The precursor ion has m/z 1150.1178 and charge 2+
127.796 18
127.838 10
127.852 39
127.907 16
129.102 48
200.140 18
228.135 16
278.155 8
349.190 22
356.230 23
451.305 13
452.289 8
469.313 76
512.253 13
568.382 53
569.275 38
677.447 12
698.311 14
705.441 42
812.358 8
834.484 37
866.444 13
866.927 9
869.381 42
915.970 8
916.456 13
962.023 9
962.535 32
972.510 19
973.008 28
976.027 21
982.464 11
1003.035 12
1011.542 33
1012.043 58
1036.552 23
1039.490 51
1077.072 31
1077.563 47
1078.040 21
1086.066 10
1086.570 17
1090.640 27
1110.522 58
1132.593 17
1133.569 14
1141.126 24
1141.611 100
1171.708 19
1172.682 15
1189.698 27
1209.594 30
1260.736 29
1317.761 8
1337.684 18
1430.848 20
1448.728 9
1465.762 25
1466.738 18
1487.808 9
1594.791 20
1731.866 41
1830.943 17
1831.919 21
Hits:
* NLKIVHEQKVAGLGNEGYAMK 99%
Formula: C101H167N29O30S; Calculated monoisotopic mass: 2298.2154 Da; Backbone bonds with an ion: 19 of 20; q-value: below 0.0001; Protein: beta-N-acetylhexosaminidase (Amuc_1032, B2UQX3); Organism: Akkermansia muciniphila; Measured neutral mass: 2298.221 Da
Annotation: 129.102 y1-H2O, 200.140 a2, 228.135 b2, 278.155 y2, 349.190 y3, 356.230 b3, 451.305 b4-H2O, 452.289 b4-NH3, 469.313 b4, 512.253 y4, 568.382 b5, 569.275 y5, 677.447 a6, 698.311 y6, 705.441 b6, 812.358 y7, 834.484 b7, 866.444 y16^2, 869.381 y8, 915.970 y17^2, 962.535 b8, 972.510 y18^2, 973.008 y18^2 iso1, 976.027 b18^2, 982.464 y9, 1003.035 b19-NH3^2, 1011.542 b19^2, 1012.043 b19^2 iso1, 1036.552 y19^2, 1039.490 y10, 1077.072 b20^2, 1090.640 b9, 1110.522 y11, 1141.126 p-H2O^2, 1141.611 p-NH3^2, 1171.708 b10-H2O, 1172.682 b10-NH3, 1189.698 b10, 1209.594 y12, 1260.736 b11, 1317.761 b12, 1337.684 y13, 1430.848 b13, 1448.728 y14-NH3, 1465.762 y14, 1594.791 y15, 1731.866 y16, 1830.943 y17

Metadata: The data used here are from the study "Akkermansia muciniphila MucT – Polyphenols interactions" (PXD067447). Derived from Akkermansia muciniphila ATCC BAA-835. Conditions of this sample: strain: MucT (ATCC BAA-835); material: cells; medium: basal medium; treatment: vehicle control; time: 21 h. Digested with trypsin. These are HCD spectra acquired on Orbitrap Exploris 480.